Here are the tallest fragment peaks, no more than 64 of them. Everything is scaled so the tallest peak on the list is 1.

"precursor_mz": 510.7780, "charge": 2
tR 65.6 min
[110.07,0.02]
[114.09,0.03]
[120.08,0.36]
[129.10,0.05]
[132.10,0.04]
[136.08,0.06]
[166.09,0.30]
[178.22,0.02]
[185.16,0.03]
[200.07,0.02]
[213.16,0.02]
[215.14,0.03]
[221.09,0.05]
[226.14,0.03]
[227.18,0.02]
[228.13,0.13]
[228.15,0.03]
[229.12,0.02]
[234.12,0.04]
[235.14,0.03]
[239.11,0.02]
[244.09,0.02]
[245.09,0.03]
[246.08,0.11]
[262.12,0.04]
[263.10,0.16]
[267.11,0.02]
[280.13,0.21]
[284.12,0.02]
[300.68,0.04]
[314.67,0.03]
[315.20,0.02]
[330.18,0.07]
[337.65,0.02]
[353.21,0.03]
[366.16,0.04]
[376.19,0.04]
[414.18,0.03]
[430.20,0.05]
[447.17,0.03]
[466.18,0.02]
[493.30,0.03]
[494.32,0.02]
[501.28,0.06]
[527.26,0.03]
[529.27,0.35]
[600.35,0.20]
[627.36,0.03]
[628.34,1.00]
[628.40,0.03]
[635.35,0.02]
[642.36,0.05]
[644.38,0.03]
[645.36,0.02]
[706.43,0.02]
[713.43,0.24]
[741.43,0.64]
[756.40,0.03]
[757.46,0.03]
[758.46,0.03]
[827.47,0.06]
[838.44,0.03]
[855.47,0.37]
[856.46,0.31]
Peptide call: ARDSVVLNF
Confidence in the match: 99%
Mods: none
Chemical formula: C45H73N13O14
Monoisotopic mass: 1019.5400 Da
Precursor mass error: +1.4 ppm
Share of listed intensity explained: 72%
Backbone bonds with an ion: 6 of 8
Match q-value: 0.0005
Protein: Carnitine O-palmitoyltransferase 2, mitochondrial (CPT2, P23786)
Position in protein: 123-131
Neutral mass: 1019.541 Da
Residues whose order the peaks leave open: A1-R2, D3-S4
Assignments: imm F = 120.08, y1 = 166.09, internal VL-CO = 185.16, internal VL = 213.16, internal LN = 228.13, b2 = 228.15, y2-H2O = 262.12, y2-NH3 = 263.10, y2 = 280.13, b6++ = 314.67, y3-NH3 = 376.19, b4 = 430.20, a5 = 501.28, b5 = 529.27, a6 = 600.35, b6 = 628.34, a7 = 713.43, b7 = 741.43, a8 = 827.47, b8-NH3 = 838.44, b8 = 855.47

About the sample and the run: Source organism: Homo sapiens. Sample conditions: extract: HLA-I bound peptides (immunoprecipitation). No digest: the peptides were measured without adding a protease. Instrument: Orbitrap Fusion Lumos, HCD.